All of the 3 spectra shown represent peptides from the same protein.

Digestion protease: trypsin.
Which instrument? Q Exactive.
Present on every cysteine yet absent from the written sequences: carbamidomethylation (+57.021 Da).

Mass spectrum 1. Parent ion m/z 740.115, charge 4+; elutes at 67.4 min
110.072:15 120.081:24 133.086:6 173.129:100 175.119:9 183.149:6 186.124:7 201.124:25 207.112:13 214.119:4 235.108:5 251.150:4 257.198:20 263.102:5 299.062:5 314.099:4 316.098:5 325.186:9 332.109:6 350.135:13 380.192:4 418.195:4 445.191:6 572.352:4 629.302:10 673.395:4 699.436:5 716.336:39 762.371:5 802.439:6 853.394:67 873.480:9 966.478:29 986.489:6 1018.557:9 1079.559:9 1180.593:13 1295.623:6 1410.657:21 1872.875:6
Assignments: y1 +R (175.119), y5 (629.302), y6 +S (716.336), y7 +H (853.394), y8 +L (966.478), y9 +L (1079.559), y10 +T (1180.593), y11 +D (1295.623), y12 +D (1410.657), y13²⁺ +I (762.371), y16 +SFD (1872.875), b2 +SL (201.124), b7²⁺ (380.192), b9 +IN (986.489), y7-H2O²⁺ (418.195), a2 (173.129), int SF-CO (207.112), int NV (214.119), int SF (235.108), int LH (251.150), int FD (263.102), int DDT-H2O (314.099), int PIN (325.186), int DDT (332.109), int SFD (350.135), int IDDT (445.191), H immonium (110.072), F immonium (120.081)
Peptide matches:
1) SLEGM[Oxidation]KPINVSFDIDDTLLHSSGYFR (99%)
Probable co-eluting peptide: KGISTLVFDGIGSAAETAVINR (3+, m/z 740.41): b2 (186.124), y5 (572.352), y6 (673.395), b7 (699.436), y7 (802.439), y8 (873.480), b10 (1018.557)

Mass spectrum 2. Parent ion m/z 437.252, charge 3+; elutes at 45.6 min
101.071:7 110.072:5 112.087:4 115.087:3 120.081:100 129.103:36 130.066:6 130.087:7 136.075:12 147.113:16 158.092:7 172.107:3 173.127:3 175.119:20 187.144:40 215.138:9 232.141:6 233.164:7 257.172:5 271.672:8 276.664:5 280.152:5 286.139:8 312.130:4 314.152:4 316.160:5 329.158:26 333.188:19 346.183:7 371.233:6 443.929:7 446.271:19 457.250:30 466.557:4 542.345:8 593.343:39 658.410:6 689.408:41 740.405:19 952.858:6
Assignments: y1 +R (175.119), y2 +G (232.141), y3 +T (333.188), y4 +I (446.271), y5 +F (593.343), y6 +F (740.405), b3 +RGD (329.158), b4 +K (457.250), y1-NH3 (158.092), y3-NH3 (316.160), b3-NH3 (312.130), b5-H2O²⁺ (276.664), int IT-CO (187.144), int IT (215.138), R-NH3 immonium (112.087), F immonium (120.081)
Peptide matches:
1) RGDKIFFITGR (99%)

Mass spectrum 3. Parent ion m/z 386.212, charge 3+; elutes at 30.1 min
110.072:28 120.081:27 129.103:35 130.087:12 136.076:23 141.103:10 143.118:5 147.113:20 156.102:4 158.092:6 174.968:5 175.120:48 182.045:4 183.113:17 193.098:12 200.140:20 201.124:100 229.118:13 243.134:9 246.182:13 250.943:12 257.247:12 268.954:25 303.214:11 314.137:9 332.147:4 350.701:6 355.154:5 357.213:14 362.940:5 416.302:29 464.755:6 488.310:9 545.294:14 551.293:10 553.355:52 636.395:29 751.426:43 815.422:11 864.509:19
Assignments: y1 +R (175.120), y2 +K (303.214), y3 +L (416.302), y4 +H (553.355), y5²⁺ +M[Oxidation] (350.701), y6 +D (815.422), y7²⁺ +I (464.755), b2 +DL (229.118), y1-NH3 (158.092), y3-NH3²⁺ (200.140), y5-CH4SO (636.395), y6-CH4SO (751.426), y7-CH4SO (864.509), a2 (201.124), H immonium (110.072)
Peptide matches:
1) DLIDM[Oxidation]HLKR (99%)

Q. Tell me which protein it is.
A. Class B acid phosphatase (aphA, A0A0B7GUH3, Treponema phagedenis).

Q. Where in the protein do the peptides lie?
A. SLEGMKPINVSFDIDDTLLHSSGYFR (61-86), DLIDMHLKR (130-138), RGDKIFFITGR (138-148).

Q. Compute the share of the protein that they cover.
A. 18% of the protein: 45 of 252 residues.